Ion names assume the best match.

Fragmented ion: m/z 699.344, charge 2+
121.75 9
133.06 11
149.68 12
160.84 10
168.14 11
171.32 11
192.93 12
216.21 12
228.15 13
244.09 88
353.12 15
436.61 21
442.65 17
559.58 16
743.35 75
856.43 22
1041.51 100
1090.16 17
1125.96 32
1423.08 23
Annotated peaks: 228.15 [y2-H2O], 244.09 [b2], 743.35 [y6], 856.43 [y7], 1041.51 [y9]
Putative IDs:
#1 DQLNALYNYGAR (confidence 90%)
Formula: C61H92N18O20
Calculated monoisotopic mass: 1396.6735 Da
Matched intensity: 57%
Backbone bonds with an ion: 4 of 11
Precursor neutral mass: 1396.673 Da
Stretches of unproven order: D1-Q2, N4-A5, Y7-R12

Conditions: Sample origin: Arabidopsis thaliana. Experimental condition: strain: Col-0; extract: anti-YFP co-immunoprecipitate. Proteolytic enzyme: trypsin. The mass spectrometer used for acquisition was Q Exactive. Fragment peaks have been charge-reduced to 1+ wherever their charge could be determined.